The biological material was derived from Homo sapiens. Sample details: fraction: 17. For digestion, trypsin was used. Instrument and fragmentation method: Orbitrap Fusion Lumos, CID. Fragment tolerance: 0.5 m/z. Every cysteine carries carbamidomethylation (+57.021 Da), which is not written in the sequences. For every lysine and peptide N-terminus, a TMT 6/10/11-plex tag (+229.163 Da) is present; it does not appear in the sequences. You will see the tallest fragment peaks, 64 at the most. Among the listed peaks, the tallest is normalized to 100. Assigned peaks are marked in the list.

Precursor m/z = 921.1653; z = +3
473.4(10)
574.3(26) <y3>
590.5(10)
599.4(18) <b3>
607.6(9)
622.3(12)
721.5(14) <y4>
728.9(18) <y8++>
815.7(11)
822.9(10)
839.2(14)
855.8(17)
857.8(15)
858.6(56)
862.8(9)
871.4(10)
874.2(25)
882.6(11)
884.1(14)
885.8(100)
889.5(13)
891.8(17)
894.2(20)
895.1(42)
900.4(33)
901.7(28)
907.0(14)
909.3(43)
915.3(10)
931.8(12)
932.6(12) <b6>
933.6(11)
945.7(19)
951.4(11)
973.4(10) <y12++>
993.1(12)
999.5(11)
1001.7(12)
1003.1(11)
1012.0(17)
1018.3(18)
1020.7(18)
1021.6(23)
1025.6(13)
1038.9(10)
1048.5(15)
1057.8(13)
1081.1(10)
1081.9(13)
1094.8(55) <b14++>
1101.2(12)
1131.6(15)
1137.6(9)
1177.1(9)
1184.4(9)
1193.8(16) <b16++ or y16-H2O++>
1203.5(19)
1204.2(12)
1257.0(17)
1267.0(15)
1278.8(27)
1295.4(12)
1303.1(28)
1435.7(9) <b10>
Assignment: QIQFADDMQEFTKFPTK
Posterior probability: 0.99
Alternatives: none close
Formula: C118[13C]12H200N25[15N]3O35S | Monoisotopic mass: 2760.4765 Da | Mass error: -0.9 ppm | Intensity explained: 15% | Cleavages seen: 7 of 16 | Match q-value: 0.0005 | Source protein: S-adenosylhomocysteine hydrolase-like protein 1 (AHCYL1, O43865) | Location: 41-57 | Species: Homo sapiens